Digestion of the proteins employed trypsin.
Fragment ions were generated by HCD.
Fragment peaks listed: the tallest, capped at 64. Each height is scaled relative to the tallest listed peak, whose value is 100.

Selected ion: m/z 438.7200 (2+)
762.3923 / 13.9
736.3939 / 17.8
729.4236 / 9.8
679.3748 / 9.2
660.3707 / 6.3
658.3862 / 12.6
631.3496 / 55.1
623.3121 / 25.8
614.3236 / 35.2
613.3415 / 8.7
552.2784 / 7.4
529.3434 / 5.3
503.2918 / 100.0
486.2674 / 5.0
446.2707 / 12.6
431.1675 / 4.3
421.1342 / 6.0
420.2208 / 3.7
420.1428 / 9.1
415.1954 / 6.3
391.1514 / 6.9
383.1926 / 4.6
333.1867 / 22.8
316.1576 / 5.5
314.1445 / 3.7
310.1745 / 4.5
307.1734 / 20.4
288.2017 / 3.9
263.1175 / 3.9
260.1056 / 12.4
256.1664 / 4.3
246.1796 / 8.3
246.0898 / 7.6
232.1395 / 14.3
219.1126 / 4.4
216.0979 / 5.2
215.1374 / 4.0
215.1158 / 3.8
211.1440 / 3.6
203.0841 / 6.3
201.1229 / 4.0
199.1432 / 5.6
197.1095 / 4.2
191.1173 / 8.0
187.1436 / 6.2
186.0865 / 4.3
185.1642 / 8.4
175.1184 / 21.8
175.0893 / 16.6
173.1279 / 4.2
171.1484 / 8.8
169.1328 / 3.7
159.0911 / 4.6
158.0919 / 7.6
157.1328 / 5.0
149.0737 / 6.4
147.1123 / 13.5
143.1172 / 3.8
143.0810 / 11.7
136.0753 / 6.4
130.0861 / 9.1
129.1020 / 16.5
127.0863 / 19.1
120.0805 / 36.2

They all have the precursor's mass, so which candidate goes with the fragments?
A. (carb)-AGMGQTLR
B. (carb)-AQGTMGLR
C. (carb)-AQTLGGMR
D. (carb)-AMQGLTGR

It's D: (carb)-AMQGLTGR. A count of matched b and y ions gives 3 for A, 3 for B, 2 for C and 9 for D.

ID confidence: firm
Peak assignments:
y1+ 175.1184
y2+ 232.1395
y3+ 333.1867
y4+ 446.2707
y5+ 503.2918
y6+ 631.3496
y7+ 762.3923
b2+ 246.0898
b4+ 431.1675
y1-NH3+ 158.0919
y2-NH3+ 215.1158
y3-NH3+ 316.1576
y5-NH3+ 486.2674
y6-H2O+ 613.3415
y6-NH3+ 614.3236
y6-H2O++ 307.1734
int(QG) 186.0865
int(LT-CO) 187.1436
int(LT) 215.1374
int(MQ) 260.1056